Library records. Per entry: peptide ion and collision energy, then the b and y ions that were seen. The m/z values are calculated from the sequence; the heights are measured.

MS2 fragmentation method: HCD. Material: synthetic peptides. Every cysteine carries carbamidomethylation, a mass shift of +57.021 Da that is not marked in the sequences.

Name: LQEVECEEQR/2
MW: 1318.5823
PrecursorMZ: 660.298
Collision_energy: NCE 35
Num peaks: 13
175.119 23 y1
242.150 98 b2
303.178 40 y2
361.150 2 y5²⁺
371.193 42 b3
432.220 19 y3
470.261 2 b4
561.263 15 y4
721.293 45 y5
850.336 62 y6
949.404 56 y7
1078.447 100 y8
1206.505 4 y9

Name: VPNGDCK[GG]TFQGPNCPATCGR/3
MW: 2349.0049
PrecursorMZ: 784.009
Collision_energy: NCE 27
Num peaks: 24
175.119 8 y1
197.128 8 b2
232.140 5 y2
331.158 6 y6²⁺
392.171 6 y3
493.219 14 y4
516.721 32 y9²⁺
545.232 29 y10²⁺
564.256 7 y5
631.285 8 b10²⁺
661.309 100 y6
765.344 12 b13²⁺
821.339 26 y7
845.359 11 b14²⁺
885.388 7 b7
935.382 12 y8
1020.428 11 y17²⁺
1032.435 33 y9
1077.449 14 y18²⁺
1089.456 50 y10
1125.975 7 y19²⁺
1133.504 12 b9
1217.515 15 y11
1261.563 13 b10

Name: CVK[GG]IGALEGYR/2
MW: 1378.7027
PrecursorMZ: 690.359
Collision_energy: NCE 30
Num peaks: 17
175.119 5 y1
260.106 11 b2
338.182 1 y2
395.204 11 y3
502.244 33 b3
524.246 7 y4
560.809 18 y9²⁺
610.343 4 y10²⁺
615.328 14 b4
637.330 10 y5
672.350 2 b5
708.367 10 y6
743.387 2 b6
765.389 100 y7
878.473 68 y8
985.514 1 b8
1120.611 44 y9

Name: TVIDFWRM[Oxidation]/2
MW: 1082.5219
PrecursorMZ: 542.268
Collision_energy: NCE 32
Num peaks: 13
166.053 7 y1
201.123 76 b2
314.207 2 b3
322.154 6 y2
328.155 2 y4²⁺
429.234 2 b4
442.210 1 y6²⁺
508.234 17 y3
655.302 43 y4
770.329 69 y5
883.413 100 y6
918.483 3 b7
982.482 2 y7

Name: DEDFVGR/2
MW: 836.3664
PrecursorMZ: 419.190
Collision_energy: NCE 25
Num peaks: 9
175.119 3 y1
232.140 25 y2
239.642 1 y4²⁺
245.077 35 b2
331.209 25 y3
360.104 19 b3
478.277 37 y4
507.172 2 b4
593.304 100 y5

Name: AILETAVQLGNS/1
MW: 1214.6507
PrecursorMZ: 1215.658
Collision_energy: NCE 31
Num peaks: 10
185.128 12 b2
298.213 26 b3
390.198 18 y4
427.255 20 b4
518.257 21 y5
528.303 36 b5
599.340 100 b6
698.408 58 b7
826.467 45 b8
939.551 28 b9

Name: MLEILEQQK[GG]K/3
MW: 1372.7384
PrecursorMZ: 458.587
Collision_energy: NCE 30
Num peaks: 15
147.113 61 y1
245.132 82 b2
374.174 100 b3
389.251 85 y2
444.251 23 y6²⁺
487.258 61 b4
500.793 6 y7²⁺
517.309 45 y3
565.314 13 y8²⁺
600.343 27 b5
621.856 6 y9²⁺
645.368 42 y4
774.410 81 y5
887.495 62 y6
1000.579 15 y7

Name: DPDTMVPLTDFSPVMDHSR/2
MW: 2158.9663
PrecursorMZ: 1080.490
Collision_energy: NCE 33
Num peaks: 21
175.119 3 y1
213.087 13 b2
262.151 2 y2
328.114 13 b3
399.210 37 y3
429.162 38 b4
514.237 5 y4
560.202 43 b5
645.277 6 y5
659.271 40 b6
744.346 2 y6
751.359 16 y13²⁺
800.893 2 y14²⁺
841.398 22 y7
928.431 13 y8
1075.499 27 y9
1190.526 8 y10
1291.574 13 y11
1404.658 2 y12
1501.710 100 y13
1600.779 5 y14

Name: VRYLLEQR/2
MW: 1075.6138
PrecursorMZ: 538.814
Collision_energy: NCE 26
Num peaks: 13
175.119 16 y1
256.177 10 b2
303.178 100 y2
419.240 3 b3
432.220 4 y3
489.280 2 y7²⁺
532.324 6 b4
545.304 9 y4
645.408 14 b5
658.388 6 y5
774.451 98 b6
821.452 31 y6
902.509 18 b7